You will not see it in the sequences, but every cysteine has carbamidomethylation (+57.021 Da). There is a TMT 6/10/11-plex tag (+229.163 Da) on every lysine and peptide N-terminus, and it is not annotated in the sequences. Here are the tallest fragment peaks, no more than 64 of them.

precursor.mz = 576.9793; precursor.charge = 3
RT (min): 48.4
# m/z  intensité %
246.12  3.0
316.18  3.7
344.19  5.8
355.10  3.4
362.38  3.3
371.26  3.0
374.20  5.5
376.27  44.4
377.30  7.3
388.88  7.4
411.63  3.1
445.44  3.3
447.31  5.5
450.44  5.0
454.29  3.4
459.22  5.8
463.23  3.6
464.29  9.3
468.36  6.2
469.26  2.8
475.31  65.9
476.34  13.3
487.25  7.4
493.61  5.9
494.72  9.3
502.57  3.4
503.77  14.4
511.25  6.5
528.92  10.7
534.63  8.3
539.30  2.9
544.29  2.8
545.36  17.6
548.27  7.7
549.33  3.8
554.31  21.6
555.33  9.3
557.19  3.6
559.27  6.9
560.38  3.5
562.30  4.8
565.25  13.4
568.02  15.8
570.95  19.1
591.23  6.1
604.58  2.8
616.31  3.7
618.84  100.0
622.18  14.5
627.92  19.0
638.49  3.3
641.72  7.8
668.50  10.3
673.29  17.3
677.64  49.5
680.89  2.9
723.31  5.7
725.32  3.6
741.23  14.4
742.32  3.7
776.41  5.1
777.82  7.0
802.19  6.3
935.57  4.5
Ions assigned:
  618.84 b9-H2O++
  475.31 y2+
  677.64 b10++
  376.27 y1+
  554.31 b8++
  570.95 precursor-H2O+++
  627.92 b9++
  545.36 b8-H2O++
  622.18 y3+
  503.77 b7++
  476.34 y2+ isotope
  668.50 b10-H2O++
  494.72 b7-H2O++
  377.30 y1+ isotope
  723.31 y4+
  454.29 y6++
Best hit: DCSETLATFVK [0.99]
Modified residues: only the fixed ones | Chemical formula: C70[13C]8H127N15[15N]2O24S | Monoisotopic mass: 1727.9170 Da | Bond coverage: 5 of 10 | Protein: Inactive rhomboid protein 2 (RHBDF2, Q6PJF5) | Protein positions: 515-525 | Taxon: Homo sapiens | Precursor neutral mass: 1727.916 Da | Order not shown by the fragments: D1-T5, L6-A7

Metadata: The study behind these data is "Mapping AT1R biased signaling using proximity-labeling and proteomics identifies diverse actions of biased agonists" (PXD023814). Source species: Homo sapiens. Doxycycline-induced AT1R-APEX cells, biotin-phenol/H2O2 labeling, TCA precipitation, streptavidin enrichment, LysC/trypsin on-bead digestion, SL-TMT labeling and pooling, Sep-Pak C18; Orbitrap Fusion / Fusion Lumos LC-MS/MS. Sample conditions: material: cells (streptavidin-enriched proximity-labeled proteins); genotype: doxycycline-inducible AT1R-APEX overexpression; extract: biotin-streptavidin enrichment; method: TMT multiplexed labeling, Orbitrap. Digestion: trypsin. Which fragmentation method? CID. Fragment m/z values are accurate only to about 0.5.